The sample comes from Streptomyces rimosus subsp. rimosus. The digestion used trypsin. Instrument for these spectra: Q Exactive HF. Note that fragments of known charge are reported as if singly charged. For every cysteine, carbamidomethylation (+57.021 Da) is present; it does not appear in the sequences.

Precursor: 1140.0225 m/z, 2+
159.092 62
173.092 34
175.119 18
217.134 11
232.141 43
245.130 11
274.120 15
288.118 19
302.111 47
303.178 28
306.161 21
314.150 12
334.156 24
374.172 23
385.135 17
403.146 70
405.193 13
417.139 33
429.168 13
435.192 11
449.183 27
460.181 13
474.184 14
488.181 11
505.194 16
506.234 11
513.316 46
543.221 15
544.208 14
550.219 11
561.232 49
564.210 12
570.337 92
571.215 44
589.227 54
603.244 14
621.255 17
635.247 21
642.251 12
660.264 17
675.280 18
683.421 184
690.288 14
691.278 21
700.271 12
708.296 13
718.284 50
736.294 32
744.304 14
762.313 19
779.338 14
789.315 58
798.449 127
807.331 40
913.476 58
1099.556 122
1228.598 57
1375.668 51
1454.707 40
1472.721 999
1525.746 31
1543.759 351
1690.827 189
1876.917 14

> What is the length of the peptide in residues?
Number of residues: 20.

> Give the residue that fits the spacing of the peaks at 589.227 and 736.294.
The observed gap, 147.067, agrees with the residue mass of phenylalanine (F), 147.068.

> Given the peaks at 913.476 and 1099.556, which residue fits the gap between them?
The difference is 186.080, which corresponds to tryptophan (W), residue mass 186.079.

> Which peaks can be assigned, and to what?
1472.721 y13, 1543.759 y14, 1690.827 y15, 683.421 y7, 798.449 y8, 1099.556 y10, 570.337 y6, 403.146 b4, 159.092 imm W, 789.315 b7-H2O, 913.476 y9, 1228.598 y11, 589.227 b5, 1375.668 y12, 718.284 b6-H2O, 561.232 a5, 513.316 y5, 571.215 b5-H2O, 232.141 y2, 807.331 b7, 1454.707 y13-H2O, 173.092 b2, 417.139 int DDW, 736.294 b6, 1525.746 y14-H2O, 303.178 y3, 449.183 int DWF, 334.156 int WF, 374.172 int PFE, 306.161 int WF-CO, 288.118 b3, 675.280 int PFEWD, 175.119 y1, 385.135 b4-H2O, 779.338 a7, 1876.917 y16, 405.193 int WFA, 708.296 a6, 564.210 int DDWF, 488.181 int ADDW, 245.130 int PF, 217.134 int PF-CO

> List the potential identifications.
TADDWFAPFEWDDLGPLAGR (99%)

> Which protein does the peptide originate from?
Ubiquinone biosynthesis O-methyltransferase (ubiG6, A0ABY3ZBY7), residues 29 to 48.

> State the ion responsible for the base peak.
What appears at m/z 1472.721 is y13, namely the last 13 residues (PFEWDDLGPLAGR), charge 1+.

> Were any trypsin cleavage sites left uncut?
None were missed.